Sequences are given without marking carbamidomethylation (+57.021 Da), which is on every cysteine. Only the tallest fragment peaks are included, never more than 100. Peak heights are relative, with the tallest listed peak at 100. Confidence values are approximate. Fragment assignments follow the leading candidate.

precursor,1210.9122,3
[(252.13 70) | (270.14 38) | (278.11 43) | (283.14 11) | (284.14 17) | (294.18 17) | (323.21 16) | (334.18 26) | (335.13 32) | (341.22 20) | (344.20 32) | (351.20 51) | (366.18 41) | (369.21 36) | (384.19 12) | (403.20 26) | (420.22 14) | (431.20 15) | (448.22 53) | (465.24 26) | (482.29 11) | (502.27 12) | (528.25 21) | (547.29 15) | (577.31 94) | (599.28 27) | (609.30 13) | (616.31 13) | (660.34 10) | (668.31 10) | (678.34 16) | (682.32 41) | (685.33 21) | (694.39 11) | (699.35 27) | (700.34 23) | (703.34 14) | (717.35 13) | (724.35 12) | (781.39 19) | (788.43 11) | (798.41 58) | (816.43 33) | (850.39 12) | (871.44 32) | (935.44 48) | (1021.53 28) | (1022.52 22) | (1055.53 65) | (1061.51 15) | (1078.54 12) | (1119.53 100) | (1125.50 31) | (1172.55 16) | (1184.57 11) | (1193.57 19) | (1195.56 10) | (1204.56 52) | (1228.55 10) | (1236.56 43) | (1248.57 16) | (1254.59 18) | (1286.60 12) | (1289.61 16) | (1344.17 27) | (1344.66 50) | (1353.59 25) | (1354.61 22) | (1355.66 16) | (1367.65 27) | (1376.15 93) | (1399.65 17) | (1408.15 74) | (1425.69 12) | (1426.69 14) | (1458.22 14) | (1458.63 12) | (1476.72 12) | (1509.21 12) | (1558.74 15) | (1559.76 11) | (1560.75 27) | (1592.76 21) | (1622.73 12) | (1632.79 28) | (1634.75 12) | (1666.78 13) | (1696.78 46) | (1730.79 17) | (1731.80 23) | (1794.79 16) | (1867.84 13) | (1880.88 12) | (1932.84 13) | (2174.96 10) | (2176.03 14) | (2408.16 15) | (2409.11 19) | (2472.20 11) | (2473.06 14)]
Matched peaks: y2+ = 294.18 | y4+ = 577.31 | y5+ = 724.35 | y7+ = 935.44 | y9+ = 1119.53 | y10+ = 1248.57 | y13+ = 1622.73 | y15+ = 1794.79 | y18+ = 2174.96 | y21++ = 1236.56 | y24++ = 1408.15 | b3+ = 334.18 | b4+ = 448.22 | b6+ = 616.31 | b7+ = 717.35 | b8+ = 816.43 | y7-CH4SO+ = 871.44 | y9-CH4SO+ = 1055.53 | y10-CH4SO+ = 1184.57 | y13-CH4SO+ = 1558.74 | y15-CH4SO+ = 1730.79 | y16-CH4SO+ = 1867.84 | y21-CH4SO++ = 1204.56 | y24-CH4SO++ = 1376.15 | y24-NH3++ = 1399.65 | b5-NH3+ = 528.25 | b6-NH3+ = 599.28 | b7-H2O+ = 699.35 | b7-NH3+ = 700.34 | b8-H2O+ = 798.41 | a4+ = 420.22 | a8+ = 788.43 | int. PAT-H2O = 252.13 | int. PAT = 270.14 | int. NPA = 283.14 | int. GYN = 335.13 | int. VPF = 344.20 | int. PATV = 369.21 | int. NPAT = 384.19 | int. PISGWH = 678.34 | y15-CH4SO+ isotope = 1731.80
Top candidate: IGYNPATVPFVPISGWHGDNM[Oxidation]LEPSPNM[Oxidation]PWFK
ID confidence: very strong
Runners-up: none found
Molecular formula: C169H240N40O46S2
Error: +1.0 ppm
Explained intensity: 54%
Protein match: Elongation factor 1-alpha 2 (Eef1a2, P62631)
Residues: 181-212
Measured neutral mass: 3629.715 Da

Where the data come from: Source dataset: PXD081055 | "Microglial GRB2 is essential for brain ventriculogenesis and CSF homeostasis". Biological source: Mus musculus. Sample details: material: whole brain; genotype: wild type (Grb2 fl/fl control). The digesting enzyme was trypsin. Instrument: Q Exactive Plus, HCD.